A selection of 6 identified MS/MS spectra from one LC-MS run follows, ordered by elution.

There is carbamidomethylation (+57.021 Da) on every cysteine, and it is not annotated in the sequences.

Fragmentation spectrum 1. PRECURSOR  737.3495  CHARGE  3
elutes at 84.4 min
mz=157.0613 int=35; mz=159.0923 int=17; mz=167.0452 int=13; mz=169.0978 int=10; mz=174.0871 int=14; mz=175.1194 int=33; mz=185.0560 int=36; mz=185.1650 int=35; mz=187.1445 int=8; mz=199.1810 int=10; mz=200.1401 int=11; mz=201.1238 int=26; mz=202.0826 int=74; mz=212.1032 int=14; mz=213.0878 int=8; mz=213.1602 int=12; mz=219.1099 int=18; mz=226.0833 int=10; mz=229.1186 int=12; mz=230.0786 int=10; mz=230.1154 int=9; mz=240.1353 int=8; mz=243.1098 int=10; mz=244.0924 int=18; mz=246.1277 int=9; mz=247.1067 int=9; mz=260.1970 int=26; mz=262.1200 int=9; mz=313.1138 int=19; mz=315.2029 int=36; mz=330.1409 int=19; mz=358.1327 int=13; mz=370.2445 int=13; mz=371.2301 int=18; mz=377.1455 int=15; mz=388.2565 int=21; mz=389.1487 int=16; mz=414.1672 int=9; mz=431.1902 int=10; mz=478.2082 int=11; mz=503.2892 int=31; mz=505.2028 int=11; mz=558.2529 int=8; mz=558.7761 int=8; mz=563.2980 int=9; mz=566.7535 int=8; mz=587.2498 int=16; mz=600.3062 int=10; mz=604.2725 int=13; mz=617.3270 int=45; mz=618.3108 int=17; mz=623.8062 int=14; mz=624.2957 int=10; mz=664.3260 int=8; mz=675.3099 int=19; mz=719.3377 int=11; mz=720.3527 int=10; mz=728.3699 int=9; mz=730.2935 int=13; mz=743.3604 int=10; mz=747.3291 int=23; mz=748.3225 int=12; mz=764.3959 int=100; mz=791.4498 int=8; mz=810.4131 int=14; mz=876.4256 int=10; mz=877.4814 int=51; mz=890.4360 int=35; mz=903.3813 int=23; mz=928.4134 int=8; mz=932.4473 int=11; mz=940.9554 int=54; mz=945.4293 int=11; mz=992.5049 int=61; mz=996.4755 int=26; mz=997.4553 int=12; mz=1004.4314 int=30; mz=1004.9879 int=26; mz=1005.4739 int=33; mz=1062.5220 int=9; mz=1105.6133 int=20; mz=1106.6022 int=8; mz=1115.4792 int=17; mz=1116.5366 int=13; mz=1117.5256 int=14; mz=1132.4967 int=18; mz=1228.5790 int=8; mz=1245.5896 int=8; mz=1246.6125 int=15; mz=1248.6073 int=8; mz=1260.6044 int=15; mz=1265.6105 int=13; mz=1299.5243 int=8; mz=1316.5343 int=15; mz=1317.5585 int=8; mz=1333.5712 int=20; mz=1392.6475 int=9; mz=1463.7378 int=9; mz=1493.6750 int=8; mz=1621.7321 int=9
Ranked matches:
1. SNQTCRPTCLDIFNDQLK (confidence 0.99)
Intensity explained: 58%
Precursor neutral mass: 2209.027 Da
Identified fragments:
y6 764.3959
b2 202.0826
y8 992.5049
y15^2 940.9554
y7 877.4814
y5 617.3270
b2-NH3 185.0560
y14^2 890.4360
y4 503.2892
y16^2 1004.9879
internal LD-CO 201.1238
y16-NH3^2 996.4755
y2 260.1970
b6 747.3291
b15-NH3^2 903.3813
y3 388.2565
b11 1333.5712
b3-NH3 313.1138
b3 330.1409
y3-NH3 371.2301
internal DQ 244.0924
internal CLD 389.1487
internal PTCLD 587.2498
b11-NH3 1316.5343
internal FND 377.1455
a2 174.0871
internal QT-H2O 212.1032
y13^2 810.4131
b6-NH3 730.2935
y3-H2O 370.2445
y10 1265.6105
internal LD 229.1186
b8 945.4293
internal FNDQ 505.2028
y15-NH3^2 932.4473
internal NQ 243.1098
b4 431.1902
y5-NH3 600.3062
internal ND 230.0786
internal FN 262.1200
y12 1463.7378
b4-NH3 414.1672
internal QT 230.1154
y10-NH3 1248.6073

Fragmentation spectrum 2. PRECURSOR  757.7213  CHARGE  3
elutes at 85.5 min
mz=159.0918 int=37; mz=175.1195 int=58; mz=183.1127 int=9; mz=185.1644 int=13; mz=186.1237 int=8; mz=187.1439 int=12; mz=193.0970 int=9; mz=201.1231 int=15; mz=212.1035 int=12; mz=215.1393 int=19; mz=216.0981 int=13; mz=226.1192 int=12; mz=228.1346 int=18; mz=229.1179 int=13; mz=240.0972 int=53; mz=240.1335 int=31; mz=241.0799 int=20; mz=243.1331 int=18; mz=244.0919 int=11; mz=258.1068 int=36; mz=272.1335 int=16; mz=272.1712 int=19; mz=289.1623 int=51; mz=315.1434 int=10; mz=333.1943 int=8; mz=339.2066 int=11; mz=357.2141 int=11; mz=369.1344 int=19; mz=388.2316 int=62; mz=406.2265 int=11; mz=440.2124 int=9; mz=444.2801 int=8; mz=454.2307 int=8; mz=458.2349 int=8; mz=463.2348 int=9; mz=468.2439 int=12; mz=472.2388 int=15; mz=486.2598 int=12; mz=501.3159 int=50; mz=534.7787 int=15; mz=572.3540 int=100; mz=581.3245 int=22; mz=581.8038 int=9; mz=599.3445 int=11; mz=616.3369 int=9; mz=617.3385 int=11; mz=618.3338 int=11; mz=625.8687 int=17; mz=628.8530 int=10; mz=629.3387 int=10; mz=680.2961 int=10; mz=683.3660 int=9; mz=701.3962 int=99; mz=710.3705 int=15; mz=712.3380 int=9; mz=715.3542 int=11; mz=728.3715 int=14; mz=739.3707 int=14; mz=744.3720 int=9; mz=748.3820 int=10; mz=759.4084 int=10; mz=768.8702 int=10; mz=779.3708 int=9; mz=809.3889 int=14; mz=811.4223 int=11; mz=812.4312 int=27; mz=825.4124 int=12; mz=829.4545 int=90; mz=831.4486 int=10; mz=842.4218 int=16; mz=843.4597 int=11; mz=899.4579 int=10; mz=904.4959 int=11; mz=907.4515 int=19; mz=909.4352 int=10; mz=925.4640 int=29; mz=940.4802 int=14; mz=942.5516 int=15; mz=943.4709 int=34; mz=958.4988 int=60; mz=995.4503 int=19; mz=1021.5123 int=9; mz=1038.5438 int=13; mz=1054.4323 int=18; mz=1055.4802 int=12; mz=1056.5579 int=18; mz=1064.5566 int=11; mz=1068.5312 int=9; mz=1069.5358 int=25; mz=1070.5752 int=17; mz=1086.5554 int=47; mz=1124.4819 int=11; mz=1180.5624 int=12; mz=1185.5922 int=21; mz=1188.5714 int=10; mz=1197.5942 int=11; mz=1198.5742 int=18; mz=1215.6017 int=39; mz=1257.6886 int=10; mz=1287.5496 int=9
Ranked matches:
1. EKVELENTLEQEQEALVNR (confidence 0.99)
Intensity explained: 65%
Precursor neutral mass: 2270.142 Da
Identified fragments:
y5 572.3540
y6 701.3962
y7 829.4545
y3 388.2316
y8 958.4988
y1 175.1195
internal EQ-H2O 240.0972
y2 289.1623
y4 501.3159
y9 1086.5554
y10 1215.6017
internal EQ 258.1068
b8 943.4709
b2-H2O 240.1335
b8-H2O 925.4640
y7-NH3 812.4312
y9-NH3 1069.5358
b5-H2O 581.3245
b10 1185.5922
internal TL 215.1393
y10-NH3 1198.5742
internal EL 243.1331
b9 1056.5579
y2-NH3 272.1335
b7 842.4218
internal VE-CO 201.1231
b8^2 472.2388
y9-H2O^2 534.7787
b6-H2O 710.3705
y8-H2O 940.4802
b9-H2O 1038.5438
internal NT 216.0981
internal VE 229.1179
b4-H2O 468.2439
b4 486.2598
internal TL-CO 187.1439
b5 599.3445
internal EN 244.0919
b3 357.2141
y7-H2O^2 406.2265
y10-H2O 1197.5942
b3-H2O 339.2066
b8-H2O^2 463.2348

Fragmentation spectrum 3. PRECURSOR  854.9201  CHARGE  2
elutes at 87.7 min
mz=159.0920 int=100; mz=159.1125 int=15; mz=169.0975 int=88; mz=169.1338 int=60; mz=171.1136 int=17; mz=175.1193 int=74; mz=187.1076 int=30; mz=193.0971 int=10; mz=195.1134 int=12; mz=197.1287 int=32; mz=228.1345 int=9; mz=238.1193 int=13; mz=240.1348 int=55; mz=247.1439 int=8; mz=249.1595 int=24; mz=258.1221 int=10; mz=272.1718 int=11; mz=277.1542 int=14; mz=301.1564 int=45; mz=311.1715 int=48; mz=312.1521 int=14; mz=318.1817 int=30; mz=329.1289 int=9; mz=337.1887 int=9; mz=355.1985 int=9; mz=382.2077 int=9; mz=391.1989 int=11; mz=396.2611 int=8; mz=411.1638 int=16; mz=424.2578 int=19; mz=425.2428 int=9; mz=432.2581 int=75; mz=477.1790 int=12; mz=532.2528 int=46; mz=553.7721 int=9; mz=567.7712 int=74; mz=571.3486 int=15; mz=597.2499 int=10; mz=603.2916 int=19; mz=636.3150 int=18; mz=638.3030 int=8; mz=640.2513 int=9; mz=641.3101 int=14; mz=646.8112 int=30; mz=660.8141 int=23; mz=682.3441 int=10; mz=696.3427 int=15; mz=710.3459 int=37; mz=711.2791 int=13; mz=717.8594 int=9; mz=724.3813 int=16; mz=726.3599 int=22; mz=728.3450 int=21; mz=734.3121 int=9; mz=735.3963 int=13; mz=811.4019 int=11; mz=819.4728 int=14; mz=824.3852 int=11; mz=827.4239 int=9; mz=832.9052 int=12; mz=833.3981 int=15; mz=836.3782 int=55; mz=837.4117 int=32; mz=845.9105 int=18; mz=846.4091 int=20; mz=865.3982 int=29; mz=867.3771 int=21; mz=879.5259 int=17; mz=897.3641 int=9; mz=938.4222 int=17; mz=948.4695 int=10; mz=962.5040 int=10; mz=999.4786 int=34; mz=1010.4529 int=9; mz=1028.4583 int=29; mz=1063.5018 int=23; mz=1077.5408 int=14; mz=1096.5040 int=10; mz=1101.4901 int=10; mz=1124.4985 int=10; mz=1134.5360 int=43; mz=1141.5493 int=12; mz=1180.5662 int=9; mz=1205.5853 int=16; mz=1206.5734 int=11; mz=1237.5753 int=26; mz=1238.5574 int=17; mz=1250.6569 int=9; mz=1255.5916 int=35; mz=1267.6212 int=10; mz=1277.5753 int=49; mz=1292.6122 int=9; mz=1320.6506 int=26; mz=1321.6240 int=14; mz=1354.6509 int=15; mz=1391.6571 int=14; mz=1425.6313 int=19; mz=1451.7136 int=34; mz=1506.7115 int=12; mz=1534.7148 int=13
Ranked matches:
1. VALGMCDNLVTCTVR (confidence 0.90)
Intensity explained: 12%
Precursor neutral mass: 1707.826 Da
Identified fragments:
y1 175.1193
y10 1237.5753
precursor-NH3^2 846.4091
y12 1425.6313
y5 636.3150
precursor-H2O^2 845.9105
b2 171.1136
y9 1077.5408
y6 735.3963
b14 1534.7148
a14 1506.7115
y8 962.5040

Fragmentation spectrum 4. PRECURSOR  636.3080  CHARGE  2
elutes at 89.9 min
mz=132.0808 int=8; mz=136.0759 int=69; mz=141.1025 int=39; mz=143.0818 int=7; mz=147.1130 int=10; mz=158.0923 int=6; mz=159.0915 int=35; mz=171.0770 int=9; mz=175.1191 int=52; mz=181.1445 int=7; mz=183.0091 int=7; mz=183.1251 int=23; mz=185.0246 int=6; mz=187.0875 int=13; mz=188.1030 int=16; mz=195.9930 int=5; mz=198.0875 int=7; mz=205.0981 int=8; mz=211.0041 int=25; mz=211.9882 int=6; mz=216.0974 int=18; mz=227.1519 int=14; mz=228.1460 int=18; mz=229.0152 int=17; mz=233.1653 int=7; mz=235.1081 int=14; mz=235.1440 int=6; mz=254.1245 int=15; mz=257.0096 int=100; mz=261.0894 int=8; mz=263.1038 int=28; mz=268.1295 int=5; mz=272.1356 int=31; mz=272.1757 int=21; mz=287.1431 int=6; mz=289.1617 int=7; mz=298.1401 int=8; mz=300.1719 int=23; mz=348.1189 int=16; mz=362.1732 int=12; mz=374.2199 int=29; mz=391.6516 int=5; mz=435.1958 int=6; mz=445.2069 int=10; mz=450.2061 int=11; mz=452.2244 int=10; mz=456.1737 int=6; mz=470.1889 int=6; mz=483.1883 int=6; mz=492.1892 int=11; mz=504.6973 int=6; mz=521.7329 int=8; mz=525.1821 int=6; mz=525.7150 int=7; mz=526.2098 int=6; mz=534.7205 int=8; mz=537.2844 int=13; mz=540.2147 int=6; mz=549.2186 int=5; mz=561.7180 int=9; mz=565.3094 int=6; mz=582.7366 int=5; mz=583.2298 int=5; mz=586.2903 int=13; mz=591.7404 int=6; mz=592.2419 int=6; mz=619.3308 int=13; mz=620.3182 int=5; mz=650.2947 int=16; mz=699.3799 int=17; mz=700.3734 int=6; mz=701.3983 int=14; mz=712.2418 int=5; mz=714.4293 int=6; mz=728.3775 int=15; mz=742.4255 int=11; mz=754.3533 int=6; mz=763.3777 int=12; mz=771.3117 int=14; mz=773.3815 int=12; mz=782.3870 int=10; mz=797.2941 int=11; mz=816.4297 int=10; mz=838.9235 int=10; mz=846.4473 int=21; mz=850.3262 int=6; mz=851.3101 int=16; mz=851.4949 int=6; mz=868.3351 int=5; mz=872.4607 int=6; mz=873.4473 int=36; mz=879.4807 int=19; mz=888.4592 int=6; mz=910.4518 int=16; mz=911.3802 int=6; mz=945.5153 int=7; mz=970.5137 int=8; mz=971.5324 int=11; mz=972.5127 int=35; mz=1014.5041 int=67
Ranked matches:
1. FDVFINM(ox)VDR (confidence 0.90)
Intensity explained: 16%
Precursor neutral mass: 1270.601 Da
Identified fragments:
y1 175.1191
y2-H2O 272.1356
b2 263.1038
y7-CH4SO 846.4473
y6-CH4SO 699.3799
y5 650.2947
y7 910.4518
a2 235.1081
b3 362.1732
y6 763.3777
y8-CH4SO 945.5153
y1-NH3 158.0923

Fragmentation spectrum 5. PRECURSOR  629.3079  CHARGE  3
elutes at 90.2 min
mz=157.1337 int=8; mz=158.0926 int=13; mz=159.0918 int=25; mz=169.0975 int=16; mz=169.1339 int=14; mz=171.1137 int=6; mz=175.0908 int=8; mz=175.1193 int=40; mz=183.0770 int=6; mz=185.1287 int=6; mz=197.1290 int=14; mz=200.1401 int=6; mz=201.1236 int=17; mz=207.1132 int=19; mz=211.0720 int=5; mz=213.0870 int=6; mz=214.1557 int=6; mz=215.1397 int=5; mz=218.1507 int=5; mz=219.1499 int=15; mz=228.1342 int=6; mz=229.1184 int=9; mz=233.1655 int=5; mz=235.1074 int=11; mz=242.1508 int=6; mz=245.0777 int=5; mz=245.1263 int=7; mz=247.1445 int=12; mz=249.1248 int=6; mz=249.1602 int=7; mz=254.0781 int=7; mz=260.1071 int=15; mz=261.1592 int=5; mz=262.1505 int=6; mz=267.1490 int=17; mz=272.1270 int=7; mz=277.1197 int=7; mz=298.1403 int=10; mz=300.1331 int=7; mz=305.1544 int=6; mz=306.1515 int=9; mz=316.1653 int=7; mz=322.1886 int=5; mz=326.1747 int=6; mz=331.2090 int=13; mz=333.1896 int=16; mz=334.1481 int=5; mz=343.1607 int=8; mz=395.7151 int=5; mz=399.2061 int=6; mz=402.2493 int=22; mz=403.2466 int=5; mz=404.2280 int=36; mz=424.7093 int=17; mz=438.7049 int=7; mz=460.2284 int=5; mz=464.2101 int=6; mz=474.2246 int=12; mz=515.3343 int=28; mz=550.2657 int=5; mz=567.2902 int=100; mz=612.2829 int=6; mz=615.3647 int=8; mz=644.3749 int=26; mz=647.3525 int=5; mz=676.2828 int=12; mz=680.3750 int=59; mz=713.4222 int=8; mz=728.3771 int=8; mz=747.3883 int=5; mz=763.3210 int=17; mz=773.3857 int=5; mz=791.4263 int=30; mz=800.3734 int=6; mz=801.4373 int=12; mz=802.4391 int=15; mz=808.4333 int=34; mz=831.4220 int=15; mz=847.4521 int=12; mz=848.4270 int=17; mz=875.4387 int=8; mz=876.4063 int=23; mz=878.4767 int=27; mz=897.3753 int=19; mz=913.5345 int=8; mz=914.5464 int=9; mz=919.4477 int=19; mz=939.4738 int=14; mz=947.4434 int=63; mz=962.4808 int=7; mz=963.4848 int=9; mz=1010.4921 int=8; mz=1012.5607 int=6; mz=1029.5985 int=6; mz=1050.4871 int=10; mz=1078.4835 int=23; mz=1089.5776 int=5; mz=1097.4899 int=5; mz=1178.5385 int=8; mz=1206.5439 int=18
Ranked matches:
1. FCRPDSLAMQIYAASR (confidence 0.99)
Intensity explained: 50%
Precursor neutral mass: 1884.902 Da
Identified fragments:
y5 567.2902
b8 947.4434
y6 680.3750
y1 175.1193
y4 404.2280
y7 808.4333
b7 876.4063
b9 1078.4835
internal YA-CO 207.1132
a8 919.4477
b10 1206.5439
internal SL 201.1236
b6 763.3210
y3 333.1896
internal MQ 260.1071
y8 939.4738
y1-NH3 158.0926
b8^2 474.2246
b5 676.2828
internal YA 235.1074
a9 1050.4871
internal LA-CO 157.1337
y3-NH3 316.1653
b4-H2O^2 272.1270
b7^2 438.7049
y2-NH3 245.1263
y2 262.1505
internal LA 185.1287
internal PD 213.0870
internal QI 242.1508
internal QI-CO 214.1557
b3 464.2101
y7-H2O^2 395.7151
y5-NH3 550.2657
Likely interfering peptide: FKGNYGDDISFELAGVR [z=3] - y3 331.2090, y4 402.2493, y5 515.3343, y6 644.3749, y8 878.4767, b8 897.3753, b10 1097.4899

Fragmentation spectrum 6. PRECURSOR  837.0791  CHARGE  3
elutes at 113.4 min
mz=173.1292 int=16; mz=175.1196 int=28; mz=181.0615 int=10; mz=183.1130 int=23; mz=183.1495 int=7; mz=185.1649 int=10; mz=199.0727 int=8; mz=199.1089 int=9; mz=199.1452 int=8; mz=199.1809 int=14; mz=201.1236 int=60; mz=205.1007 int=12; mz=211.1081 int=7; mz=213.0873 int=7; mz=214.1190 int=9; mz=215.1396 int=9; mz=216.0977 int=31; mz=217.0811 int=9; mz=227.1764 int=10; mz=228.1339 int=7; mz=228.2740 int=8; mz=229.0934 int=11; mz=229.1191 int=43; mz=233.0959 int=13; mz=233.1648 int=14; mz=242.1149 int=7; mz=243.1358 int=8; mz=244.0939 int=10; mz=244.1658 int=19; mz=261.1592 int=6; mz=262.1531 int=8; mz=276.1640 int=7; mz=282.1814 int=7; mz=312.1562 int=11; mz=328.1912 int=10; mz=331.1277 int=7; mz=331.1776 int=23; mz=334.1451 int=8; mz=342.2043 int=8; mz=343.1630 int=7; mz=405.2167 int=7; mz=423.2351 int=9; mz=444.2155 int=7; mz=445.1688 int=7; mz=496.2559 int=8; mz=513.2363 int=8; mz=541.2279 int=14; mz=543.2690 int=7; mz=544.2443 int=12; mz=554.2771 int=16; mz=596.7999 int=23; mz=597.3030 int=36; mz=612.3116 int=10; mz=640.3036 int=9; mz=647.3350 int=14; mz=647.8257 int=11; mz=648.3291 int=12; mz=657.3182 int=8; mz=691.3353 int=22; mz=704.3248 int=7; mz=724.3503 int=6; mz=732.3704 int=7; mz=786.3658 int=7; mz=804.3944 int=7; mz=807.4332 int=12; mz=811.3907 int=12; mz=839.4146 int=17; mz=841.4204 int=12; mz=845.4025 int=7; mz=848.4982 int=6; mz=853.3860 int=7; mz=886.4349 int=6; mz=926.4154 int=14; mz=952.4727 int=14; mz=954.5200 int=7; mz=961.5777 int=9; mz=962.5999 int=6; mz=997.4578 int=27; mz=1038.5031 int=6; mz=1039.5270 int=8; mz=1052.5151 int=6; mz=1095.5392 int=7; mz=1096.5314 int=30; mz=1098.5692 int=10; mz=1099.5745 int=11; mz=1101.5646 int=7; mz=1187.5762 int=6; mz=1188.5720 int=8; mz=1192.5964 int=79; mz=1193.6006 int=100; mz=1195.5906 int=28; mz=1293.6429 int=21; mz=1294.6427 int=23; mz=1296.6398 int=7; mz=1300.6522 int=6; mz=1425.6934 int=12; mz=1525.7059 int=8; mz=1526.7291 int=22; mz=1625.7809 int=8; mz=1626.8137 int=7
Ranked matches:
1. LSENNVEVVTMTPGSLFHMFTR (confidence 0.99)
Intensity explained: 41%
Precursor neutral mass: 2508.215 Da
Identified fragments:
y10 iso1 1193.6006
y10 1192.5964
b2 201.1236
y1 175.1196
b2-H2O 183.1130
y10^2 596.7999
y11 iso1 1294.6427
y5 691.3353
y11 1293.6429
y4 554.2771
a2 173.1292
y11^2 647.3350
b5-NH3 541.2279
b3-H2O 312.1562
b6-NH3 640.3036
y3 423.2351
internal TMT 334.1451
b6 657.3182
internal NVE 343.1630
internal SEN 331.1277
y14-NH3^2 804.3944
internal PGS 242.1149
internal GSLF 405.2167
b7 786.3658
internal SENN 445.1688
b4 444.2155
y12-NH3^2 704.3248
y2 276.1640
y9 1095.5392

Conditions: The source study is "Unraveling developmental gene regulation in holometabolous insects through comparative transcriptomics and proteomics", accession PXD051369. The sample material stems from Bombyx mori. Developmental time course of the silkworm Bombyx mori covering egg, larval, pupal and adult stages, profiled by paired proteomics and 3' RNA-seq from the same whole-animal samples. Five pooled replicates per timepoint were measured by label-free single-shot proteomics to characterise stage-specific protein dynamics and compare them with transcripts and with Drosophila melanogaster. Experimental condition: material: whole animal; time: egg, freshly laid (white); stage: egg. The enzyme used for digestion was trypsin. MS2 spectra: HCD, acquired on Orbitrap Exploris 480.